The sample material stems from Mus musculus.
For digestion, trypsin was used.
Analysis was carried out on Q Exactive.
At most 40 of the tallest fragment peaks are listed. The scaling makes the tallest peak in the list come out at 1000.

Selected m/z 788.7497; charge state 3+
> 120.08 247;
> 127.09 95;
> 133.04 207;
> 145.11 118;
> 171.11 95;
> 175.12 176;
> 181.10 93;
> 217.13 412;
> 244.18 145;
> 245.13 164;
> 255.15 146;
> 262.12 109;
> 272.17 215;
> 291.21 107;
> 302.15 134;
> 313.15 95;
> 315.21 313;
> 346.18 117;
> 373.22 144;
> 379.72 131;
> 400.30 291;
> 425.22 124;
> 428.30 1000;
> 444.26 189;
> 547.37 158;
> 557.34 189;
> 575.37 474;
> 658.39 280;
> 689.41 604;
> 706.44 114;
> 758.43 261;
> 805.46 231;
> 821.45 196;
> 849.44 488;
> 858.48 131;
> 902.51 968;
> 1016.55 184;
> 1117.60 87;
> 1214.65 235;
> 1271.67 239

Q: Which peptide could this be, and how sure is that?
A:
* [+144.1021]-VALFNC[+57.0215]PFGPTNPFTLATPR [99%]

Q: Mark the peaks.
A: 175.12 = y1; 272.17 = y2; 373.22 = y3; 444.26 = y4; 557.34 = y5; 658.39 = y6; 805.46 = y7; 902.51 = y8; 1016.55 = y9; 1117.60 = y10; 1214.65 = y11; 1271.67 = y12; 244.18 = b1; 315.21 = b2; 428.30 = b3; 575.37 = b4; 689.41 = b5; 849.44 = b6; 255.15 = y2-NH3; 400.30 = a3; 547.37 = a4; 821.45 = a6; 217.13 = internal PF-CO; 245.13 = internal PF; 262.12 = internal FN; 302.15 = internal PFG; 313.15 = internal PTN; 346.18 = internal PFT; 120.08 = immonium F; 133.04 = immonium C(cam); 145.11 = cleaved tag

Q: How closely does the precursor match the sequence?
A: Theoretical m/z 788.7479; mass error +2.3 ppm.

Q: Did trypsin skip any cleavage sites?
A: Missed cleavages: none.

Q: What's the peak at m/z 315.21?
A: The peak at m/z 315.21 is b2: the first 2 residues (VA), charge 1+.